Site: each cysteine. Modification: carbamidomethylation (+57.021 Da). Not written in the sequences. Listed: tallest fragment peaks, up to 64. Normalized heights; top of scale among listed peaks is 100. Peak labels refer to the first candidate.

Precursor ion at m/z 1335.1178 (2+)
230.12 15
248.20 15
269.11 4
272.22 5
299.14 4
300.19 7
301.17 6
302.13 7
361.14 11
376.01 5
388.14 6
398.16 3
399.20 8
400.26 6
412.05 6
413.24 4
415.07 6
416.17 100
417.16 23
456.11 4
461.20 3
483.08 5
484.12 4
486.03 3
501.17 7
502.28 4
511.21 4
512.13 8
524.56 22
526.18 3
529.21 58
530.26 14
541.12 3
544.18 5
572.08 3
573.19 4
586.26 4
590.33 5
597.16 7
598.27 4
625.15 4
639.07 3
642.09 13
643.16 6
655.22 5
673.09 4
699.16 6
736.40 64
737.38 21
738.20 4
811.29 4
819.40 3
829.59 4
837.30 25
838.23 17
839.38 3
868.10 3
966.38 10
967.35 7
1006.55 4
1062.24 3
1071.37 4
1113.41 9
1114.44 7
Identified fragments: 230.12 b2, 248.20 y2, 361.14 y3, 388.14 a3, 398.16 b3-H2O, 399.20 b3-NH3, 416.17 b3, 417.16 b3 isotope, 501.17 a4, 511.21 b4-H2O, 512.13 b4-NH3, 524.56 y4, 529.21 b4, 530.26 b4 isotope, 625.15 b5-NH3, 642.09 b5, 643.16 b5 isotope, 736.40 y6, 737.38 y6 isotope, 811.29 b7-NH3, 819.40 y7-H2O, 837.30 y7, 966.38 y8, 967.35 y8 isotope, 1071.37 b9, 1113.41 y9, 1114.44 y9 isotope
Putative IDs:
1. NDWLIGEGWNENQFETPDYLTK 0.99
Error: +4.8 ppm
Matched intensity: 73%
Backbone bonds with an ion: 12 of 21
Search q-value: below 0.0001
From protein: Putative amidohydrolase YtcJ (ytcJ, O34355)
Protein positions: 104-125
Order not fixed by the main ion series: N1-D2, G6-W9, N10-Q13, P17-D18, T21-K22

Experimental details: Sample species: Bacillus subtilis subsp. subtilis NCIB 3610 = ATCC 6051 = DSM 10. Recorded for this sample: strain: NCIB 3610; material: pellicle biofilm cells; time: 32 h. Cleaved with trypsin. The technique used to fragment the peptides was HCD. Expect fragment mass errors of up to 0.5 m/z.